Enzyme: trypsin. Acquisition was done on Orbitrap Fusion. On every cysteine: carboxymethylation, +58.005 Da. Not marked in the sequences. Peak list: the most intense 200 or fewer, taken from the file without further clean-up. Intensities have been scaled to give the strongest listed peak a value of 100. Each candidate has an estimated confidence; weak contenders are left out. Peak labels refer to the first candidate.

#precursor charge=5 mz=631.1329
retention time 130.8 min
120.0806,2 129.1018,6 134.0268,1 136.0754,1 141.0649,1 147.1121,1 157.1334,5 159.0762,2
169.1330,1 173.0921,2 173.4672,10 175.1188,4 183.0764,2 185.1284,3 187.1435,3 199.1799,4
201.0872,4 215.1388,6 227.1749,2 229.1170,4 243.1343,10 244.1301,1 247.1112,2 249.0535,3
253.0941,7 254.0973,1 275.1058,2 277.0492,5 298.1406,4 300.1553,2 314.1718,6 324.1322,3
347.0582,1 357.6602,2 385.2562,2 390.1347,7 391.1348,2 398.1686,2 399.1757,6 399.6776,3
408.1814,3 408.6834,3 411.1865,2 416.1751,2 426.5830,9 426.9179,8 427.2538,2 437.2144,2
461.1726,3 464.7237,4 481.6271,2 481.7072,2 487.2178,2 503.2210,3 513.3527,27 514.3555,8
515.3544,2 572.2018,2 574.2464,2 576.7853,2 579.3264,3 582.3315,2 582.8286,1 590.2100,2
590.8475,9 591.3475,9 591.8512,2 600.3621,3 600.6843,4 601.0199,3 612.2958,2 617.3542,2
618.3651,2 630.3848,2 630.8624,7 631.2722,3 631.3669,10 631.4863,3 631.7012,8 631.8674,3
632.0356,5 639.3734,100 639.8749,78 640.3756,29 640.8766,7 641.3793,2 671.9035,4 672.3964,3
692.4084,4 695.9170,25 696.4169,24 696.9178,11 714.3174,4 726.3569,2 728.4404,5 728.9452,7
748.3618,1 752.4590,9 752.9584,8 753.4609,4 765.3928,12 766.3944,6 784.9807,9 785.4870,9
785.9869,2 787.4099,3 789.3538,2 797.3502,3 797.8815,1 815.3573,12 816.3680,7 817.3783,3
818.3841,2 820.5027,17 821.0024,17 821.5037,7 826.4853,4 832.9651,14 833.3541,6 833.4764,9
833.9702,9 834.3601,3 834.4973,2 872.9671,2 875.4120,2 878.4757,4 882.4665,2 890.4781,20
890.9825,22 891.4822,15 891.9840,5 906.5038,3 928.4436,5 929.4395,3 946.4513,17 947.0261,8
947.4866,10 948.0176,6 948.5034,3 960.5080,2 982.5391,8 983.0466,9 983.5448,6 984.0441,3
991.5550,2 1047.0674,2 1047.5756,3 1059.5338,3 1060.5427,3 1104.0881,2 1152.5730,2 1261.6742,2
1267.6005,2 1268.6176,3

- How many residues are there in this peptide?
  Number of residues: 29.

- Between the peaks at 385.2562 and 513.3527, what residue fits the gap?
  The step is 128.0965; lysine (K) has residue mass 128.0950 and matches it.

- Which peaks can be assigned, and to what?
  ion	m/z
y1 +R	175.1188
y3 +PL	385.2562
y4 +K	513.3527
y7 +PTD	826.4853
y10(2+) +PTR	590.8475
y11(2+) +P	639.3734
y11(3+)	426.5830
y12(2+) +L	695.9170
y13(2+) +I	752.4590
y14(2+) +C	832.9651
y15(2+) +D	890.4781
y16(2+) +L	947.0261
y17(2+) +A	982.5391
y18(2+) +E	1047.0674
b2 +KD	244.1301
b4 +GN(+0.98)	416.1751
b5 +A	487.2178
b6 +S	574.2464
b9 +GTT	833.3541
b10 +L	946.4513
b11 +L	1059.5338
y10-NH3(2+)	582.3315
b4-H2O	398.1686
b8-H2O	714.3174
b8-H2O(2+)	357.6602
b9-H2O	815.3573
b9-H2O(2+)	408.1814
b10-H2O	928.4436
b10-H2O(2+)	464.7237
int AS-H2O	141.0649
int AL-CO	157.1334
int AS	159.0762
int EA-CO	173.0921
int EA-H2O	183.0764
int AL	185.1284
int TL-CO	187.1435
int LL-CO	199.1799
int EA	201.0872
int TL	215.1388
int LL	227.1749
int LD	229.1170
int LE	243.1343
int CI-CO	247.1112
int DC-CO	249.0535
int CI	275.1058
int DC	277.0492
int ALD	300.1553
int LEA	314.1718
int LDC	390.1347
int LLEA	427.2538
int ALDC	461.1726
int LDCI	503.2210
int LDC 13C	391.1348
b9-H2O(2+) 13C	408.6834
y11(3+) 13C	426.9179
y4 13C	514.3555
y4 13C2	515.3544
y10-NH3(2+) 13C	582.8286
y10(2+) 13C	591.3475
y10(2+) 13C2	591.8512
y11(2+) 13C	639.8749
y11(2+) 13C2	640.3756
y11(2+) 13C3	640.8766
y12(2+) 13C	696.4169
y12(2+) 13C2	696.9178
y13(2+) 13C	752.9584
y13(2+) 13C2	753.4609
b9-H2O 13C	816.3680
b9-H2O 13C2	817.3783
b9-H2O 13C3	818.3841
b9 13C	834.3601
y15(2+) 13C	890.9825
y15(2+) 13C2	891.4822
y15(2+) 13C3	891.9840
b10-H2O 13C	929.4395
y17(2+) 13C	983.0466
y17(2+) 13C2	983.5448
y17(2+) 13C3	984.0441
y18(2+) 13C	1047.5756
b11 13C	1060.5427

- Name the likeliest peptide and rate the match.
  KDGN(+0.98)ASGTTLLEALDCILPPTRPTDKPLR (fairly confident, 95%)